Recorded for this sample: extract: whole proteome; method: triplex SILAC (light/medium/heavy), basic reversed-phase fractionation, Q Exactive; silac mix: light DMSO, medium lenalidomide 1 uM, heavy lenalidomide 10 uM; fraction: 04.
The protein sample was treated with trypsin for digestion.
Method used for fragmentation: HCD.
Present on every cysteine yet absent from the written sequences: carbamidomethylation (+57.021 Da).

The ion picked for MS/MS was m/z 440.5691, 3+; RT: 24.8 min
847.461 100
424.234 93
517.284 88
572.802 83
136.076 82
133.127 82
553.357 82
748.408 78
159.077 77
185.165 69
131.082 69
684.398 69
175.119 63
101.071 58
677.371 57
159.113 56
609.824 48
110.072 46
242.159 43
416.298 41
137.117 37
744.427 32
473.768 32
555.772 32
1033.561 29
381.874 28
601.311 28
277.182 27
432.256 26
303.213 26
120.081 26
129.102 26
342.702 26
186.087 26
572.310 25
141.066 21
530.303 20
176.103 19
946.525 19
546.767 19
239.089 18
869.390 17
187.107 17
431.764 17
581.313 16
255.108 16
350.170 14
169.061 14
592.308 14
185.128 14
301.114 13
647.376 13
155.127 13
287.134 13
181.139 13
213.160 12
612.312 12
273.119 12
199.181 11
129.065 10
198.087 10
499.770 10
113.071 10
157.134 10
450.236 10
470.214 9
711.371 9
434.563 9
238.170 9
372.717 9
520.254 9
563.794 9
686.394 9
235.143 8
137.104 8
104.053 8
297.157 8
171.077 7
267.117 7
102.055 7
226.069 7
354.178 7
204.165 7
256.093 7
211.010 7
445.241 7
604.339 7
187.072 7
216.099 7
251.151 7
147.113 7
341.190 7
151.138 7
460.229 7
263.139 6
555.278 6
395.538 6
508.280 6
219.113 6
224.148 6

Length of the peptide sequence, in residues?
11 residues in total.

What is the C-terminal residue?
R (arginine).

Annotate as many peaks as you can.
y1 +R: 175.12
y2 +K: 303.21
y3 +L: 416.30
y4 +H: 553.36
y4++: 277.18
y5 +M: 684.40
y5++: 342.70
y6 +Y: 847.46
y6++: 424.23
y7 +V: 946.53
y7++: 473.77
y8 +S: 1033.56
y8++: 517.28
y9++ +Q: 581.31
y10++ +G: 609.82
b2 +TG: 159.08
b3 +Q: 287.13
y8-H2O++: 508.28
y9-H2O++: 572.31
y9-NH3++: 572.80
y10-NH3++: 601.31
b2-H2O: 141.07
a2: 131.08
prec-H2O+++: 434.56
int. SV-CO: 159.11
int. GQ: 186.09
int. SV: 187.11
int. QS-H2O: 198.09
int. QS: 216.10
int. VY-CO: 235.14
int. HL: 251.15
int. GQS-H2O: 255.11
int. VY: 263.14
int. GQS: 273.12
int. SVY: 350.17
immonium Q: 101.07
immonium M: 104.05
immonium H: 110.07
immonium Y: 136.08

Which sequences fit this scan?
TGQSVYMHLKR (high, 99%)